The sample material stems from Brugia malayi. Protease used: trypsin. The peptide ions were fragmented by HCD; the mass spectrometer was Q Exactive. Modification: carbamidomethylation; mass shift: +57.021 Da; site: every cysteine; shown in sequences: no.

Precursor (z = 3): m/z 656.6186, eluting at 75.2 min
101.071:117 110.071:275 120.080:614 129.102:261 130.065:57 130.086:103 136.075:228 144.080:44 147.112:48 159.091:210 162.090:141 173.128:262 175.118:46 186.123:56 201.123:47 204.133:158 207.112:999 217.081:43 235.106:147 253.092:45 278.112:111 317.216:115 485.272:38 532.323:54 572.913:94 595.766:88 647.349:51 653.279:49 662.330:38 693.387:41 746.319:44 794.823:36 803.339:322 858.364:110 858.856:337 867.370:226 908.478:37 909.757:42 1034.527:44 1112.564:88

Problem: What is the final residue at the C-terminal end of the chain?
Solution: It is lysine (K).

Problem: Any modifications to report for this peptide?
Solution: No, there is none to report.

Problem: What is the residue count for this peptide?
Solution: 16 residues in total.

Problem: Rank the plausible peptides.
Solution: SFQNWDEHDFSEELGK, high, 99%

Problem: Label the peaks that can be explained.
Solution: 101.071 -> immonium Q, 110.071 -> immonium H, 120.080 -> immonium F, 129.102 -> y1-18, 130.086 -> y1-17, 147.112 -> y1, 159.091 -> immonium W, 186.123 -> y2-18, 204.133 -> y2, 207.112 -> a2, 217.081 -> int(SE), 235.106 -> b2, 253.092 -> int(HD), 317.216 -> y3, 595.766 -> y10(2+), 653.279 -> y11(2+), 662.330 -> y6, 746.319 -> y12(2+), 794.823 -> y13-17(2+), 803.339 -> y13(2+), 858.364 -> y14-18(2+), 858.856 -> y14-17(2+), 867.370 -> y14(2+)

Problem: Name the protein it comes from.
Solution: Bm5198 (Bm5198, A0A0H5S9X2), residues 408 to 423 (not unique: other genes encoding it, 2).

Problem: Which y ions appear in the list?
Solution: y1, y2, y3, y6, y10, y11, y12, y13 and y14.